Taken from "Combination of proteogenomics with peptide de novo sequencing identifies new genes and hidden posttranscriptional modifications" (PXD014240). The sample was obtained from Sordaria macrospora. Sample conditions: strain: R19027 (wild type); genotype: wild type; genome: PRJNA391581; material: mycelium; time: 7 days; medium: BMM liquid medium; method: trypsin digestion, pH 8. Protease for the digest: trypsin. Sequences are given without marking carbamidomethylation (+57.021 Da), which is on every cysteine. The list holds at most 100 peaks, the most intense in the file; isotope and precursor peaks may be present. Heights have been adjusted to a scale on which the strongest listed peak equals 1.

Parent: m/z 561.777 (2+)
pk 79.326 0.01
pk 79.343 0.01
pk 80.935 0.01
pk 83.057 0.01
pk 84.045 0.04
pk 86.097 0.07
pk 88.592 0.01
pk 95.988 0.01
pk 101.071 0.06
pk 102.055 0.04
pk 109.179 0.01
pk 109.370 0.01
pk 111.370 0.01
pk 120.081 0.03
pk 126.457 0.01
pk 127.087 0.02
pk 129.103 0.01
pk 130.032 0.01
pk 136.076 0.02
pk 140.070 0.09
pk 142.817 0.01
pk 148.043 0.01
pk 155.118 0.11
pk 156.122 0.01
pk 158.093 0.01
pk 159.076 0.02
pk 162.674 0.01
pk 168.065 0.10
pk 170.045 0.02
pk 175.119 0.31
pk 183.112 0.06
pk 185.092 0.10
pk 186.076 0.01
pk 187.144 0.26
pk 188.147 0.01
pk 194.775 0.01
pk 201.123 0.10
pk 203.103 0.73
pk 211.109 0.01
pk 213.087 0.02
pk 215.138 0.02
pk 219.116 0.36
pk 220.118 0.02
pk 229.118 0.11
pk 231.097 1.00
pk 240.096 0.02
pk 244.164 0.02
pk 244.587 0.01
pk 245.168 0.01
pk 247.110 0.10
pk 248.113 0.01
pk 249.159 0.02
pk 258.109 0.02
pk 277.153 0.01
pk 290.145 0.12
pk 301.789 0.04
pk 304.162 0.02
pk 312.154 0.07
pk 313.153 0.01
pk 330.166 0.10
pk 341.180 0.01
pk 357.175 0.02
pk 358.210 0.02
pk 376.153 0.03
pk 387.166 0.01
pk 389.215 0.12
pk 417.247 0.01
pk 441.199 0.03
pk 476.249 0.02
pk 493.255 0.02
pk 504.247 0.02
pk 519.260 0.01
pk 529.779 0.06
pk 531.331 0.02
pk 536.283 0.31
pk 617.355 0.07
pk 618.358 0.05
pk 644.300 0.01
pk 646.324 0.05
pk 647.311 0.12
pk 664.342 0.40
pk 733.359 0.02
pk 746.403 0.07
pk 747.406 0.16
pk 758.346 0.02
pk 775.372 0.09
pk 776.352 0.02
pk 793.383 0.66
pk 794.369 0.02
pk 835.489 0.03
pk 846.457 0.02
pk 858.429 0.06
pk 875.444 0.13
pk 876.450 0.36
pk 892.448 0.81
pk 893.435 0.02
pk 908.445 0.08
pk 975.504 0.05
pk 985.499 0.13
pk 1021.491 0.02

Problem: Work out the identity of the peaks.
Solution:
y1: 175.119
y2: 290.145
y3: 389.215
y4: 536.283
y5: 664.342
y6: 793.383
y7: 892.448
y8: 1021.491
b2: 231.097
b3: 330.166
y1-NH3: 158.093
y4-NH3: 519.260
y5-H2O: 646.324
y5-NH3: 647.311
y6-H2O: 775.372
y6-NH3: 776.352
b2-H2O: 213.087
b3-H2O: 312.154
b4-H2O: 441.199
a2: 203.103
internal EV-CO: 201.123
internal EV-H2O: 211.109
internal EV: 229.118
internal EQ-H2O: 240.096
internal EQ: 258.109
internal VEQ: 357.175
internal VEQF: 504.247
immonium E-H2O: 84.045
immonium Q: 101.071
immonium E: 102.055
immonium F: 120.081

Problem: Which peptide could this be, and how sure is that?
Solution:
1. TEVEQFVDR: confident
Apparently also in the isolation window: M[+15.9949]VEESLLER, charge 2, m/z 561.28; its peaks: b2 247.110, y2 304.162, b3 376.153, y3 417.247, y6 746.403, y7 875.444